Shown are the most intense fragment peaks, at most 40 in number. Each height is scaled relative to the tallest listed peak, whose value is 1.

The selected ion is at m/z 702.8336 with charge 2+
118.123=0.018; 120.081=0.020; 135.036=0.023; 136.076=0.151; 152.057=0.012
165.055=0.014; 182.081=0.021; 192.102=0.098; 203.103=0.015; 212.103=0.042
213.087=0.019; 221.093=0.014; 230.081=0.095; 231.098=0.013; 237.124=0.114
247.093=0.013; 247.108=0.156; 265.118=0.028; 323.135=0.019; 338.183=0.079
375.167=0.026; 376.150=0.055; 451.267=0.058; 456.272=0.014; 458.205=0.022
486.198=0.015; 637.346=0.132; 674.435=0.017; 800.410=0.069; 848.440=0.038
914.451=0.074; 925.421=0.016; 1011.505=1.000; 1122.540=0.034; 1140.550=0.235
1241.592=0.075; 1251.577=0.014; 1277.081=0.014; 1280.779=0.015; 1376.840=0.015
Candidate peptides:
1) YTEPNYWIRY - 0.99
PTMs: none; Formula: C68H89N15O18; Calculated mass: 1403.6510 Da; Mass error: +1.2 ppm; Share of listed intensity explained: 83%; Bond coverage: 9 of 9; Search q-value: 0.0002; Organism: Homo sapiens
Peak labels: y7 1011.505 | y8 1140.550 | b2-H2O 247.108 | immonium Y 136.076 | y4 637.346 | a2 237.124 | y2 338.183 | y9 1241.592 | y6 914.451 | y5 800.410 | y3 451.267 | b3-H2O 376.150 | int PN 212.103 | y8-H2O 1122.540 | b2 265.118 | int PNY 375.167 | y1 182.081 | int TE-H2O 213.087 | int TE-CO 203.103 | int WIR 456.272 | int TE 231.098

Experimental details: Taxon: Homo sapiens. Experimental condition: material: primary tumor tissue (rectum); clinical group: rectum adenocarcinoma; extract: HLA class I peptides (W6/32 immunoprecipitation). Protease: none. Acquired on Orbitrap Ascend.